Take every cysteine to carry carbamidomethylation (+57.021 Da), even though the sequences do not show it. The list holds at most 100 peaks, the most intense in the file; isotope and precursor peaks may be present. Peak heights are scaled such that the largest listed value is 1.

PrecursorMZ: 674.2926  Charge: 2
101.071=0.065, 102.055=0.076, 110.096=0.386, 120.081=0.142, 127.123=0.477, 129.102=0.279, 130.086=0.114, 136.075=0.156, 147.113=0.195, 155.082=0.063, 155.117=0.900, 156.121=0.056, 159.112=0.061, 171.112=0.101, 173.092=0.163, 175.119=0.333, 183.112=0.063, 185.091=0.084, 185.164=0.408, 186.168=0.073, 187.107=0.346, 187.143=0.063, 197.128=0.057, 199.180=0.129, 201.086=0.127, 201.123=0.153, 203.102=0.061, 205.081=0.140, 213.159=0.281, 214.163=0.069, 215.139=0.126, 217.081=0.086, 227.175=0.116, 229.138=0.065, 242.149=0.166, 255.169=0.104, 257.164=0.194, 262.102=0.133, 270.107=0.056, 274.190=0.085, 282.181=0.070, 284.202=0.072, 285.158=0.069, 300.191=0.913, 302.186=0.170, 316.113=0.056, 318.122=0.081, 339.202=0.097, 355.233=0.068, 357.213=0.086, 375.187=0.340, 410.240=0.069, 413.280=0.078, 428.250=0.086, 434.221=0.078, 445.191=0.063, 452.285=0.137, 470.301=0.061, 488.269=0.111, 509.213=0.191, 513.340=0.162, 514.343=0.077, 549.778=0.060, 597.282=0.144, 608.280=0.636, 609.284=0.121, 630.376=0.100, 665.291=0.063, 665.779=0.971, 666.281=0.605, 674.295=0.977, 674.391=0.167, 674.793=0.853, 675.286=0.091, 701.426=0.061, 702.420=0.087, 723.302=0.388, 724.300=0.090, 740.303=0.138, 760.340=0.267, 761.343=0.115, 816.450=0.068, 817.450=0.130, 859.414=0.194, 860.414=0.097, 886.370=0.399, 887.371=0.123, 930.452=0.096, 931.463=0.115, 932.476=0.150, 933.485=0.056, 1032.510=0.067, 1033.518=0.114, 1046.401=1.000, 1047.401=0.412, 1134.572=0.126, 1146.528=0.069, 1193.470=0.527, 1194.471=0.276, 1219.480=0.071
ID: (+26)-KFCYDVSSCR - 0.90
Monoisotopic mass: 1346.5747 Da | Precursor mass error: -3.0 ppm | Intensity explained: 54% | Neutral mass: 1346.571 Da | Order not shown by the fragments: S7-C9
Annotated peaks: y1 = 175.119; y4 = 509.213; y5 = 608.280; y6 = 723.302; y7 = 886.370; y8 = 1046.401; y9 = 1193.470; b1 = 155.117; b2 = 302.186; b5 = 740.303; y2-NH3 = 318.122; b2-NH3 = 285.158; b3-NH3 = 445.191; a1 = 127.123; a2 = 274.190; a3 = 434.221; p-H2O++ = 665.291; p-NH3++ = 665.779; p++ = 674.295; internal-VS-CO = 159.112; internal-VS = 187.107; Imm-F = 120.081; Imm-Y = 136.075; b1 M+1 = 156.121; y5 M+1 = 609.284; p-NH3++ M+1 = 666.281; p++ M+1 = 674.793; y6 M+1 = 724.300; y7 M+1 = 887.371; y8 M+1 = 1047.401; y9 M+1 = 1194.471

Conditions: Sample organism: Homo sapiens. Experimental condition: material: dental calculus (archaeological). Proteins were cut into peptides with trypsin. Precursors were fragmented using HCD; instrument: Q Exactive Plus.